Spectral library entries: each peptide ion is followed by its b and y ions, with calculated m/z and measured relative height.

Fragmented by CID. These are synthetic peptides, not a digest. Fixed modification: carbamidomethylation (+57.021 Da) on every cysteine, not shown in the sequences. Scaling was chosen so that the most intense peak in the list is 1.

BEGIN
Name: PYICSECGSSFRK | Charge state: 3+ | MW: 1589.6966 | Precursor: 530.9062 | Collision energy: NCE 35
Ion m/z,Relative,ion
225.6448,0.081,y3²⁺
261.1234,0.151,b2
269.1608,0.035,y4²⁺
303.2139,0.035,y2
312.6768,0.035,y5²⁺
341.1876,0.360,y6²⁺
374.2074,0.058,b3
421.2029,0.151,y7²⁺
450.2823,0.093,y3
485.7242,0.163,y8²⁺
534.2381,0.012,b4
537.3143,0.047,y4
609.2555,0.349,y10²⁺
621.2701,0.523,b5
624.3464,0.058,y5
665.7975,1.000,y11²⁺
681.3679,0.116,y6
722.8029,0.070,b12²⁺
747.3292,0.407,y12²⁺
750.3127,0.035,b6
841.3985,0.047,y7
1057.4731,0.012,y9
END

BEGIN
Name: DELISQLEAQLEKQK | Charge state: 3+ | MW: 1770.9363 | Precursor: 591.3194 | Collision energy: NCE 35
Ion m/z,Relative,ion
245.0768,0.200,b2
358.1609,0.160,b3
471.2449,0.100,b4
543.8113,0.010,y9²⁺
607.8406,0.030,y10²⁺
651.3566,0.700,y11²⁺
707.8986,0.760,y12²⁺
764.4407,1.000,y13²⁺
END

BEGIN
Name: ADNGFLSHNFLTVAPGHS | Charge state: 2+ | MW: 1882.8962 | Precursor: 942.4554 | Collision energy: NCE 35
Ion m/z,Relative,ion
300.1302,0.030,y3
397.1830,0.600,y4
468.2201,0.430,y5
505.2041,0.010,b5
567.2885,0.060,y6
618.2882,0.020,b6
659.3148,0.020,b12²⁺
668.3362,0.150,y7
690.3569,0.030,y13²⁺
705.3203,0.020,b7
744.3675,0.010,b14²⁺
763.8912,0.030,y14²⁺
781.4203,0.090,y8
792.4019,0.070,y15²⁺
842.3792,0.150,b8
849.4233,0.450,y16²⁺
889.9341,0.480,b17²⁺
906.9368,0.030,y17²⁺
928.4887,0.040,y9
956.4221,0.050,b9
1042.5316,0.100,y10
1103.4905,0.110,b10
1179.5906,0.130,y11
1216.5746,0.260,b11
1266.6226,0.170,y12
1317.6222,0.090,b12
1379.7067,0.080,y13
1416.6907,0.430,b13
1487.7278,1.000,b14
1641.8020,0.040,b16
END

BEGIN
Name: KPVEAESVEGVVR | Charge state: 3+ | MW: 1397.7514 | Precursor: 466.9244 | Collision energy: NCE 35
Ion m/z,Relative,ion
175.1190,0.120,y1
187.1315,0.020,y3²⁺
274.1874,0.140,y2
280.1635,0.100,y5²⁺
325.2234,0.030,b3
327.6765,0.030,b6²⁺
329.6978,0.100,y6²⁺
371.1925,0.050,b7²⁺
373.2558,0.220,y3
420.7267,0.370,b8²⁺
430.2773,1.000,y4
437.7351,0.010,y8²⁺
454.2660,0.050,b4
485.2480,0.530,b9²⁺
513.7587,0.110,b10²⁺
525.3031,0.030,b5
559.3198,0.990,y5
563.2930,0.120,b11²⁺
612.8271,0.070,b12²⁺
654.3457,0.110,b6
658.3882,0.030,y6
741.3777,0.180,b7
745.4203,0.050,y7
840.4462,0.180,b8
END

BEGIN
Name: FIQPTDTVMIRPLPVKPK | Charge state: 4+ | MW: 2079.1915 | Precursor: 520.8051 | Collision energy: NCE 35
Ion m/z,Relative,ion
261.1598,0.090,b2
389.2183,0.120,b3
393.5862,0.050,y10³⁺
426.6090,0.040,y11³⁺
460.2916,0.030,y12³⁺
467.8135,0.020,y8²⁺
498.6339,0.020,y13³⁺
524.3555,0.010,y9²⁺
532.3165,0.020,y14³⁺
564.6674,1.000,y15³⁺
568.3817,0.020,y5
589.8757,0.260,y10²⁺
607.3536,0.400,y16³⁺
639.4100,0.040,y11²⁺
689.9338,0.030,y12²⁺
702.3457,0.020,b6
747.4473,0.040,y13²⁺
756.9158,0.010,b13²⁺
803.3934,0.050,b7
902.4618,0.020,b8
END

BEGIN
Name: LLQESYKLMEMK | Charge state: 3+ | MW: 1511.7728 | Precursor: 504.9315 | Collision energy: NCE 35
Ion m/z,Relative,ion
227.1754,0.110,b2
278.1533,0.070,y2
355.2340,0.070,b3
390.2113,0.050,y6²⁺
484.2766,0.020,b4
488.2791,0.030,b8²⁺
515.2590,0.020,y8²⁺
538.2364,0.010,y4
571.3086,0.030,b5
579.7803,0.120,y9²⁺
618.3207,0.030,b10²⁺
643.8096,1.000,y10²⁺
651.3204,0.020,y5
700.3516,0.370,y11²⁺
734.3719,0.010,b6
END

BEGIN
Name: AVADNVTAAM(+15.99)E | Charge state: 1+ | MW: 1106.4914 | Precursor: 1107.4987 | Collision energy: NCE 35
Ion m/z,Relative,ion
366.1329,0.070,y3
437.1701,0.050,y4
471.2198,0.010,b5
538.2177,0.450,y5
570.2882,0.110,b6
637.2861,0.150,y6
671.3359,0.270,b7
742.3730,0.730,b8
751.3291,0.170,y7
813.4101,0.960,b9
866.3560,0.110,y8
937.3931,0.300,y9
960.4455,1.000,b10
1036.4615,0.030,y10
END

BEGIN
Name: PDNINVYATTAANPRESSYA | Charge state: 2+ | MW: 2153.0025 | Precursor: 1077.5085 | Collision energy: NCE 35
Ion m/z,Relative,ion
327.1299,0.010,b3
440.2140,0.030,b4
554.2569,0.030,b5
556.2249,0.010,y5
653.3253,0.110,b6
669.8179,0.020,y13²⁺
712.3260,0.040,y6
799.8997,0.170,b15²⁺
809.3788,1.000,y7
816.3887,0.060,b7
864.4210,0.070,b16²⁺
887.4258,0.090,b8
907.9370,0.080,b17²⁺
914.4472,0.030,y17²⁺
923.4218,0.550,y8
951.4531,0.050,b18²⁺
971.4687,0.090,y18²⁺
988.4734,0.070,b9
994.4589,0.500,y9
1028.9822,0.140,y19²⁺
1032.9847,0.150,b19²⁺
1065.4960,0.160,y10
1089.5211,0.020,b10
1160.5582,0.060,b11
1166.5437,0.450,y11
1231.5953,0.100,b12
1267.5913,0.570,y12
1338.6284,0.570,y13
1345.6383,0.260,b13
1442.6910,0.010,b14
1501.6918,0.810,y14
1598.7921,0.030,b15
1600.7601,0.080,y15
1714.8031,0.040,y16
END

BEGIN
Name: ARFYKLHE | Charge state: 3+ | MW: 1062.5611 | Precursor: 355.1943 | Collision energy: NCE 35
Ion m/z,Relative,ion
148.0604,0.120,y1
228.1455,0.020,b2
285.1194,0.030,y2
333.6897,0.090,b5²⁺
345.1845,0.040,y5²⁺
375.2139,0.050,b3
390.2318,0.020,b6²⁺
398.2034,0.090,y3
418.7187,0.010,y6²⁺
458.7612,1.000,b7²⁺
496.7693,0.010,y7²⁺
526.2984,0.040,y4
538.2772,0.090,b4
666.3722,0.010,b5
689.3617,0.010,y5
END

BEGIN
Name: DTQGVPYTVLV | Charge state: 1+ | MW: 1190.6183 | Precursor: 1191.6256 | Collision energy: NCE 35
Ion m/z,Relative,ion
501.2303,0.040,b5
691.4025,1.000,y6
761.3464,0.060,b7
790.4709,0.020,y7
847.4924,0.050,y8
862.3941,0.130,b8
961.4625,0.900,b9
975.5510,0.080,y9
1074.5466,0.650,b10
1076.5986,0.020,y10
END

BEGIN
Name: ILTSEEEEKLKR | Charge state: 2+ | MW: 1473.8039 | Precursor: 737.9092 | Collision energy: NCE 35
Ion m/z,Relative,ion
227.1754,0.020,b2
303.2139,0.050,y2
328.2231,0.030,b3
416.2980,0.090,y3
466.2640,0.020,y7²⁺
530.7853,0.030,y8²⁺
544.3929,0.200,y4
574.3013,0.200,y9²⁺
624.8251,1.000,y10²⁺
650.8534,0.020,b11²⁺
673.4355,0.220,y5
681.3672,0.360,y11²⁺
802.4781,0.180,y6
931.5208,0.310,y7
1059.5204,0.040,b9
1060.5634,0.120,y8
1147.5953,0.180,y9
1172.6045,0.100,b10
1248.6431,0.350,y10
1300.6995,0.130,b11
END

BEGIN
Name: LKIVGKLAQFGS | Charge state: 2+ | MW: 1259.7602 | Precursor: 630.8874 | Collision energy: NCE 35
Ion m/z,Relative,ion
242.1863,0.260,b2
310.1397,0.080,y3
355.2704,0.220,b3
404.2216,0.010,y8²⁺
438.1983,0.070,y4
454.3388,0.290,b4
476.3211,0.030,b9²⁺
509.2354,0.040,y5
510.2979,0.010,y10²⁺
511.3603,0.050,b5
549.8553,0.270,b10²⁺
574.3453,0.130,y11²⁺
578.3661,0.230,b11²⁺
622.3195,0.430,y6
639.4552,0.080,b6
750.4145,0.070,y7
752.5392,0.120,b7
807.4359,0.680,y8
823.5764,0.200,b8
906.5043,0.690,y9
951.6349,0.300,b9
1019.5884,1.000,y10
END

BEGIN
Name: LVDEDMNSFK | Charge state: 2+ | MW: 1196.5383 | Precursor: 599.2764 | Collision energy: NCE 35
Ion m/z,Relative,ion
213.1598,0.210,b2
294.1812,0.020,y2
328.1867,0.070,b3
381.2133,0.060,y3
457.2293,0.050,b4
493.2002,0.040,y8²⁺
495.2562,0.070,y4
542.7344,0.050,y9²⁺
572.2562,0.060,b5
626.2966,0.080,y5
703.2967,0.030,b6
741.3236,0.170,y6
817.3397,0.020,b7
870.3662,0.150,y7
904.3717,0.020,b8
985.3931,1.000,y8
1051.4401,0.020,b9
1084.4615,0.060,y9
END